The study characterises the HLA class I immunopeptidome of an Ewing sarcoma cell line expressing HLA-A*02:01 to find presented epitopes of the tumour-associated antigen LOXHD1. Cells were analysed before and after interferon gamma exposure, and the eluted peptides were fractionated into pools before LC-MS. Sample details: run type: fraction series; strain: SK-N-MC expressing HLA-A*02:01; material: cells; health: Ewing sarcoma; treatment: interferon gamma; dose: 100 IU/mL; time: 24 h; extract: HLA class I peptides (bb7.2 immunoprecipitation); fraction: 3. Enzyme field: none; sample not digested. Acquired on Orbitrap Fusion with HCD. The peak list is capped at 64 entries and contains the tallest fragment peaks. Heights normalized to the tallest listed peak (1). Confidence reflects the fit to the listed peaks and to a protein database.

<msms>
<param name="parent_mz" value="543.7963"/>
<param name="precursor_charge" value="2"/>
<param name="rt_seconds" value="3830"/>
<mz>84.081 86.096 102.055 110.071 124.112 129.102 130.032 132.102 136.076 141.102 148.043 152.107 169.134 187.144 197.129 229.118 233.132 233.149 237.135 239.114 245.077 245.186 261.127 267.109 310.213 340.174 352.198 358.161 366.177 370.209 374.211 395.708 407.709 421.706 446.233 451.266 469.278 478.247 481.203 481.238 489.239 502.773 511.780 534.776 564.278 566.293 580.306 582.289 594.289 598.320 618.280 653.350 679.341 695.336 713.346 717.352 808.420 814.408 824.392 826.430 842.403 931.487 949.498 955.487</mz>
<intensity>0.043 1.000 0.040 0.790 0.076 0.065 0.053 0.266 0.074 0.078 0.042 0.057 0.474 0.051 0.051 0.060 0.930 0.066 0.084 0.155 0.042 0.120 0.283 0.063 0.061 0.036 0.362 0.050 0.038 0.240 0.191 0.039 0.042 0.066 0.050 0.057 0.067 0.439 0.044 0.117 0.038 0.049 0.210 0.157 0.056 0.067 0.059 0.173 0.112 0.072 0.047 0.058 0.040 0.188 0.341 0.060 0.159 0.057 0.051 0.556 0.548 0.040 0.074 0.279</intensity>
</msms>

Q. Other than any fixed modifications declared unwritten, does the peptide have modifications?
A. No, nothing to report.

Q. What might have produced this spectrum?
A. TLHETPYIL (confident, 99%)

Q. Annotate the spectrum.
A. 86.096 immonium L/I, 102.055 immonium E, 110.071 immonium H, 132.102 y1, 136.076 immonium Y, 187.144 a2, 197.129 b2-H2O, 239.114 int HE-CO, 245.186 y2, 267.109 int HE, 340.174 b6++, 352.198 b3, 421.706 b7++, 478.247 b8++, 481.238 b4, 564.278 b5-H2O, 582.289 b5, 679.341 b6, 814.408 a7, 824.392 b7-H2O, 842.403 b7, 955.487 b8
Probably mixed in: M[Oxidation]ILDEVHTI (2+, m/z 543.78): 233.149 y2, 261.127 b2, 370.209 y3, 374.211 b3, 469.278 y4, 489.239 b4, 598.320 y5, 618.280 b5, 713.346 y6, 717.352 b6, 826.430 y7